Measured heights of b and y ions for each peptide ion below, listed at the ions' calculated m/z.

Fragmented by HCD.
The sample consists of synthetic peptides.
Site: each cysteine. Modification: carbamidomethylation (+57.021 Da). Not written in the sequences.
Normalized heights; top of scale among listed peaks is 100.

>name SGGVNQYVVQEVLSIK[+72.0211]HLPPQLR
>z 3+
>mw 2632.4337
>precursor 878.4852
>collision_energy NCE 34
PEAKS
* 145.061=4% = b2
* 175.119=8% = y1
* 202.082=21% = b3
* 288.203=2% = y2
* 301.151=8% = b4
* 415.194=5% = b5
* 416.262=1% = y3
* 430.759=1% = y7++
* 513.314=6% = y4
* 530.817=1% = y8++
* 543.252=4% = b6
* 610.367=100% = y5
* 630.875=2% = y10++
* 687.417=4% = y11++
* 706.315=2% = b7
* 723.451=16% = y6
* 736.951=3% = y12++
* 801.472=3% = y13++
* 805.384=2% = b8
* 860.510=25% = y7
* 865.502=4% = y14++
* 904.452=1% = b9
* 915.036=12% = y15++
* 964.570=9% = y16++
* 1046.102=8% = y17++
* 1060.626=20% = y8
* 1110.131=1% = y18++
* 1161.553=1% = b11
* 1167.152=3% = y19++
* 1173.710=7% = y9
* 1260.742=21% = y10
* 1373.826=15% = y11
* 1472.895=5% = y12
* 1601.937=5% = y13
* 1729.996=4% = y14
* 1829.064=3% = y15
$$$$

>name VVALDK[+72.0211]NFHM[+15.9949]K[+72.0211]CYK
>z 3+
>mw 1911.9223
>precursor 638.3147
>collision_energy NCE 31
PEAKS
* 147.113=47% = y1
* 199.144=100% = b2
* 270.181=28% = b3
* 310.176=19% = y2
* 383.265=1% = b4
* 470.207=5% = y3
* 622.311=2% = b10++
* 670.323=3% = y4
* 959.520=6% = b8
$$$$

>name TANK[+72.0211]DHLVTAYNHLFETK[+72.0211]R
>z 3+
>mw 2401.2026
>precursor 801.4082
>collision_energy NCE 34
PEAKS
* 173.092=11% = b2
* 175.119=23% = y1
* 287.135=4% = b3
* 476.283=12% = y3
* 487.251=4% = b4
* 501.772=16% = y7++
* 602.278=7% = b5
* 605.325=17% = y4
* 726.367=8% = y11++
* 739.337=11% = b6
* 752.394=100% = y5
* 769.373=10% = b13++
* 775.902=9% = y12++
* 832.444=6% = y13++
* 852.421=16% = b7
* 865.478=56% = y6
* 951.489=17% = b8
* 958.487=4% = y15++
* 1002.537=17% = y7
* 1052.537=3% = b9
* 1115.566=5% = y17++
* 1116.580=16% = y8
* 1123.574=16% = b10
* 1279.643=8% = y9
* 1286.638=8% = b11
* 1350.680=4% = y10
* 1400.680=23% = b12
* 1451.728=10% = y11
* 1550.796=7% = y12
$$$$